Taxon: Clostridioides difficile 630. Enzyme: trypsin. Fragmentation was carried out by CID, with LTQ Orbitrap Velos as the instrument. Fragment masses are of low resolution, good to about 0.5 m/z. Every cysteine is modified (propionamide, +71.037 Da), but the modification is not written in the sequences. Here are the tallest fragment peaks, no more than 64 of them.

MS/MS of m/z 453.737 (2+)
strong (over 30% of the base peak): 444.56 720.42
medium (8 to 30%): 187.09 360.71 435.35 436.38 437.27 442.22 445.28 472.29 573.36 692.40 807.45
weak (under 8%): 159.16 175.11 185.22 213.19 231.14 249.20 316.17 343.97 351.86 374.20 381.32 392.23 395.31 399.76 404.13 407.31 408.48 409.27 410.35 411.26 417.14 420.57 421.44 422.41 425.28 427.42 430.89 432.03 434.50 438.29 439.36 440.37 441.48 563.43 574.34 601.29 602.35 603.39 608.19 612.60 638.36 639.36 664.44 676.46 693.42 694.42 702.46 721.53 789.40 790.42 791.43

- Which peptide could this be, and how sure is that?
  * VSFTPNNK (98%)

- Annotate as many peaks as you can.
  precursor-H2O++ 444.56
y6+ 720.42
b4+ 435.35
y4+ 472.29
y5+ 573.36
y6++ 360.71
b2+ 187.09
y7+ 807.45
b3-H2O+ 316.17
y6+ 13C 721.53
y7-NH3+ 790.42
a2+ 159.16
y7-H2O+ 789.40
a4+ 407.31
y6-H2O+ 702.46
y7-NH3+ 13C 791.43
y5+ 13C 574.34

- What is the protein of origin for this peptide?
  Iron-sulfur protein (CD630_07300, Q189S3), residues 4 to 11.

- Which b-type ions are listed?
  b2 and b4.

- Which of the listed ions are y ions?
  y4, y5, y6 and y7.